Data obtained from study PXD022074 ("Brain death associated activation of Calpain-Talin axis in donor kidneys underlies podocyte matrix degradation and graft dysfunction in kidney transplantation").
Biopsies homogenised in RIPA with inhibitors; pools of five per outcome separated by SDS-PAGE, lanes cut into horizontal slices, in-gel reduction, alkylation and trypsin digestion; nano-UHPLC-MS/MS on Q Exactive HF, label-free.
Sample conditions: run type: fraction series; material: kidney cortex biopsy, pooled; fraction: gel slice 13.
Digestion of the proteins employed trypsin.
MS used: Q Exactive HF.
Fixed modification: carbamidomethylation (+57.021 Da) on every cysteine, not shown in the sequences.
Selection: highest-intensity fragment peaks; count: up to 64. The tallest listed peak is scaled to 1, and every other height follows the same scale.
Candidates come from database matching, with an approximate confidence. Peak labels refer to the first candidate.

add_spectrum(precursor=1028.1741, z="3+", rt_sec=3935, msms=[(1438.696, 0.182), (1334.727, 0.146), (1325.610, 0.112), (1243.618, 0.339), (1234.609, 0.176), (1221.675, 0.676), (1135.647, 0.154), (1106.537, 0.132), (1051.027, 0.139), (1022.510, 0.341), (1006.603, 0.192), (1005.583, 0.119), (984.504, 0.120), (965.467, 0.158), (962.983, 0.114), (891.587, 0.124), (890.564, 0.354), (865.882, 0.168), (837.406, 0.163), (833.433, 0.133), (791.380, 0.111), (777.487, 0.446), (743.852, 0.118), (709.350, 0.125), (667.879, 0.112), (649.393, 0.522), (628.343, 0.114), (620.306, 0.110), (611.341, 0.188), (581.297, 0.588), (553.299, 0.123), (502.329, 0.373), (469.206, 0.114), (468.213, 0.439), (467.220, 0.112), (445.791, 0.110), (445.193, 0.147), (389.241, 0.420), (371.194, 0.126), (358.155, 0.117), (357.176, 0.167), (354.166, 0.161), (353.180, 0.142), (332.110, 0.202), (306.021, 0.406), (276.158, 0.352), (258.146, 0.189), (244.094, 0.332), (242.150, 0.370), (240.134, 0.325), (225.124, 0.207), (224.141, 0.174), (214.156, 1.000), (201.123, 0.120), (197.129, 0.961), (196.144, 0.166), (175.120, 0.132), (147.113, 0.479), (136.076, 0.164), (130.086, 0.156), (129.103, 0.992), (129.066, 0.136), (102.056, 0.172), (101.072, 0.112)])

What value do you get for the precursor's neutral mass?
(m/z − 1.00728) × 3 = 3081.500 Da.

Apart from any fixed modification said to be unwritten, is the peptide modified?
No modification to report.

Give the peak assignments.
214.156,a2
129.103,y1-18
1221.675,y10
581.297,b5-17
649.393,y5
147.113,y1
777.487,y6
468.213,b4-17
389.241,y3
502.329,y4
242.150,b2
890.564,y7
276.158,y2
1022.510,p-17^3
244.094,EN internal
225.124,b2-17
332.110,SED internal
258.146,y2-18
611.341,y10^2
224.141,b2-18
102.056,immonium E
865.882,b14-18^2
357.176,LEN internal
136.076,immonium Y
837.406,b7-18
354.166,b3-17
965.467,b8-18
130.086,y1-17
445.193,EDIS internal
353.180,b3-18
371.194,b3
709.350,b6-18
201.123,IS internal
743.852,b12-18^2
101.072,a1
467.220,b4-18
667.879,y11^2
445.791,y7^2

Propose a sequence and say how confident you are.
1. QLENLEQQKYDDEDISEDIKFLLEK, 0.99